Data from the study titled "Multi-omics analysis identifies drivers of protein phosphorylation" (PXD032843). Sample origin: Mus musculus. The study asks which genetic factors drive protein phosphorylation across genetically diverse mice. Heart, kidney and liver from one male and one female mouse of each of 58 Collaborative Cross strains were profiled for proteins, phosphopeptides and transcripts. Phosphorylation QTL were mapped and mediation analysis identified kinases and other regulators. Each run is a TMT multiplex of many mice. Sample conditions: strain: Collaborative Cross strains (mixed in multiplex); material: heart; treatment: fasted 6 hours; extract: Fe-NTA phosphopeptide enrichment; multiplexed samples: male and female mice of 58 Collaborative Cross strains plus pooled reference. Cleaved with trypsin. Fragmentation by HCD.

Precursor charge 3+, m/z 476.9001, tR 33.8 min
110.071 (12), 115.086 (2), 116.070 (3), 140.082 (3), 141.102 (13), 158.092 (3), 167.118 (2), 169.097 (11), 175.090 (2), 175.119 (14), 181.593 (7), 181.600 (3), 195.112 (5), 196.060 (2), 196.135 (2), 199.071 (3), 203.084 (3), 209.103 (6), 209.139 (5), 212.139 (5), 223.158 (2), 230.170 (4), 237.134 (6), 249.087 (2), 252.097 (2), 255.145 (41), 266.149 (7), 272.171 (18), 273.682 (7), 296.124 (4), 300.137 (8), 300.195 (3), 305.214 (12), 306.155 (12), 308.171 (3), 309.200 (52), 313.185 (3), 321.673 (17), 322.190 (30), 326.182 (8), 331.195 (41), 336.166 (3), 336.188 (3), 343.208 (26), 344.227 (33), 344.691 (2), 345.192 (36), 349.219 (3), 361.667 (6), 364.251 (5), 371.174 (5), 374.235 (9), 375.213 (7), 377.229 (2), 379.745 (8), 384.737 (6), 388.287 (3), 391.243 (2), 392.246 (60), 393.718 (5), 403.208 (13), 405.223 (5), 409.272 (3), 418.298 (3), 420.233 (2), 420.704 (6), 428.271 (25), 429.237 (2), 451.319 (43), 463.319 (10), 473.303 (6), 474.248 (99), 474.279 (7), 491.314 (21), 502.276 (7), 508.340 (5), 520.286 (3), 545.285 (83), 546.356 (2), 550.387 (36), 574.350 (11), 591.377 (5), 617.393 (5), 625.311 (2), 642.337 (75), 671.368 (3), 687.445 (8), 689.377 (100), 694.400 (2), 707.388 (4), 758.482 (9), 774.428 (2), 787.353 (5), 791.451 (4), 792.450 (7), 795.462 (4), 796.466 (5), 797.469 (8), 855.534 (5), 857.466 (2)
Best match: (tmtpro)-SVT(ph)DPAMAPR
Probability correct: 99%
Could also be: -
Mods: a TMTpro tag on the N-terminus and phosphorylation on T3
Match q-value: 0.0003
Precursor neutral mass: 1427.678 Da
Residues whose order the peaks leave open: T3-D4
Assignments:
mz,ion
175.12,y1
272.17,y2
343.21,y3
474.25,y4
545.29,y5
642.34,y6
321.67,y6^2
392.25,b1
491.31,b2
787.35,b4
158.09,y1-NH3
255.15,y2-NH3
326.18,y3-NH3
625.31,y6-NH3
420.70,y8-H3PO4^2
473.30,b2-H2O
574.35,b3-H3PO4
689.38,b4-H3PO4
857.47,b6-H3PO4
364.25,a1
463.32,a2
141.10,PA-CO internal
169.10,PA internal
175.09,AM-CO internal
203.08,AM internal
300.14,PAM internal
371.17,PAMA internal
305.21,whole tag